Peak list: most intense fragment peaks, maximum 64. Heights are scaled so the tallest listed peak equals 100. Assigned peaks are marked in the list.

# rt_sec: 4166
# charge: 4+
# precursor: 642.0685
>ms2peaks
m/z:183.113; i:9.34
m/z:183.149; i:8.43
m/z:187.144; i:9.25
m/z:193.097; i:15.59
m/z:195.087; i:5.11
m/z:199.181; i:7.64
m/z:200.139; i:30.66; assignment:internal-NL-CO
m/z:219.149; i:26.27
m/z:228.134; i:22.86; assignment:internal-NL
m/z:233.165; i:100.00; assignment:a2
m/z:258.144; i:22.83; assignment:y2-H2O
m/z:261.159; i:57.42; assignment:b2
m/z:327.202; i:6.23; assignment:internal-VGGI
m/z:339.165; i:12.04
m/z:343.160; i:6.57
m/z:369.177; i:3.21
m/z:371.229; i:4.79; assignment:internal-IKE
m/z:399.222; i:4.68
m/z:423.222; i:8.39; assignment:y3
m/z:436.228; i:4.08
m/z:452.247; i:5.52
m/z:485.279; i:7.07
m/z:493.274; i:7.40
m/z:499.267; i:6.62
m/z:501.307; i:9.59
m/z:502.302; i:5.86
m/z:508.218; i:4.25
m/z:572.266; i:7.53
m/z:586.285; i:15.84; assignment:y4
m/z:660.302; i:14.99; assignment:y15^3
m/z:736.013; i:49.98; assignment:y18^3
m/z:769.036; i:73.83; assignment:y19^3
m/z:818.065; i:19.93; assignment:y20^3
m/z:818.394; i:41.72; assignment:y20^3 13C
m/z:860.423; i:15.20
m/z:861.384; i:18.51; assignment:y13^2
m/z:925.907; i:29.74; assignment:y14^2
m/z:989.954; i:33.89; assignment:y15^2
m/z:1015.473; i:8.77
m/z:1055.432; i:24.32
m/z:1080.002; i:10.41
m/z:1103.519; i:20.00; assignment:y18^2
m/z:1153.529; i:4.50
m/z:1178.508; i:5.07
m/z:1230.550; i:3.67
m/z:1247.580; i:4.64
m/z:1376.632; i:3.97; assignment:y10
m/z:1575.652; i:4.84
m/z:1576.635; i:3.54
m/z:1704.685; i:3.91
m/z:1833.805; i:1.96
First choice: IFVGGIKEDTEEYNLRDYFEK, probability 0.90
PTMs: none | Molecular formula: C117H173N27O38 | Precursor error: +0.5 ppm | Backbone bonds with an ion: 9 of 20 | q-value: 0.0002 | Observed mass: 2564.245 Da | Order not shown by the fragments: G4-I6, D9-E11, E12-D17, F19-K21

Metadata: The origin of the sample is Mus musculus. The sample: material: nuclear extract; extract: GFP-trap immunoprecipitate. The enzyme used for digestion was trypsin. Instrument = Q Exactive HF-X; fragmentation = HCD.